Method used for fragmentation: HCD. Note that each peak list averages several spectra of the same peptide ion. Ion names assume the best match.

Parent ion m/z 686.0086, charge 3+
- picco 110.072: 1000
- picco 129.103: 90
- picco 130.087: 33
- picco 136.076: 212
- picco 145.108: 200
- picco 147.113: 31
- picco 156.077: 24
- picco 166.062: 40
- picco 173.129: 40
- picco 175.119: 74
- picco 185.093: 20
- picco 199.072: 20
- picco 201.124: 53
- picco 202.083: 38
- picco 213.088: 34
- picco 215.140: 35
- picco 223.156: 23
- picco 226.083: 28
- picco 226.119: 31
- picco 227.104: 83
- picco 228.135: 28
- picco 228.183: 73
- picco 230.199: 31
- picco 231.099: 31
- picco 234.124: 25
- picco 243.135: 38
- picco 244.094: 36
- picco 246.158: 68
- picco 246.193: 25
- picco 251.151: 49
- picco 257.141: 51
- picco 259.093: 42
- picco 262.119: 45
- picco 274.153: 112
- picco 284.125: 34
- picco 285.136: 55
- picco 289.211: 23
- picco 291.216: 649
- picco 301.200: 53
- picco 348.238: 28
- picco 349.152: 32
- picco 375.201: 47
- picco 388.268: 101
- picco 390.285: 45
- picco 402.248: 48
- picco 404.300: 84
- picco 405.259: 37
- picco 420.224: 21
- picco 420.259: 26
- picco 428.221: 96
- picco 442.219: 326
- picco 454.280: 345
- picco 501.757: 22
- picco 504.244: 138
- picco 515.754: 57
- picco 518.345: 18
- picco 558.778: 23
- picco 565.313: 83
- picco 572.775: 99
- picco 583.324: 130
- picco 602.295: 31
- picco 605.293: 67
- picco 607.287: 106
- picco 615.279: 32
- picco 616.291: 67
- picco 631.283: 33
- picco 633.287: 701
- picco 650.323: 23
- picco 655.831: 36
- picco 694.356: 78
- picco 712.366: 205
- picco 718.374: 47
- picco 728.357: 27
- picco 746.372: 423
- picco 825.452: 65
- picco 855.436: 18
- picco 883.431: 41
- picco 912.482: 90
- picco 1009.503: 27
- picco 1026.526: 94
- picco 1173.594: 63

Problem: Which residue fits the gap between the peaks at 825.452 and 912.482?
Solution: Observed difference: 87.030. Matching residue: serine (S). Residue mass: 87.032.

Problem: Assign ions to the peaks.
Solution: {"291.22": "y1 +K[iTRAQ4plex]", "454.28": "y2 +Y", "583.32": "y3 +E", "712.37": "y4 +E", "825.45": "y5 +I", "912.48": "y6 +S", "1026.53": "y7 +N", "1173.59": "y8 +F", "655.83": "y9++ +H", "274.15": "b1 +[iTRAQ4plex]-E", "375.20": "b2 +T", "504.24": "b3 +E", "633.29": "b4 +E", "746.37": "b5 +I", "883.43": "b6 +H", "442.22": "b6++", "515.75": "b7++ +F", "572.78": "b8++ +N", "616.29": "b9++ +S", "565.31": "y3-H2O", "694.36": "y4-H2O", "1009.50": "y7-NH3", "615.28": "b4-H2O", "728.36": "b5-H2O", "607.29": "b9-H2O++", "246.16": "a1", "605.29": "a4", "718.37": "a5", "855.44": "a6", "173.13": "internal SI-CO", "201.12": "internal SI", "202.08": "internal NS", "213.09": "internal TE-H2O", "215.14": "internal EI-CO", "223.16": "internal IH-CO", "231.10": "internal TE", "234.12": "internal FN-CO", "243.14": "internal EI", "251.15": "internal IH", "257.14": "internal HF-CO", "259.09": "internal EE", "262.12": "internal FN", "285.14": "internal HF", "349.15": "internal FNS", "110.07": "imm H", "136.08": "imm Y", "145.11": "intact tag"}

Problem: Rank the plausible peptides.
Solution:
  [iTRAQ4plex]-ETEEIHFNSIEEYK[iTRAQ4plex] - 99%

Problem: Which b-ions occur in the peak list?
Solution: b1, b2, b3, b4, b5, b6, b7, b8 and b9.

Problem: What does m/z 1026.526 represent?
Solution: m/z 1026.526 is identified as y7, representing the last 7 residues (NSIEEYK), charge 1+.

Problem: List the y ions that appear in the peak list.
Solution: y1, y2, y3, y4, y5, y6, y7, y8 and y9.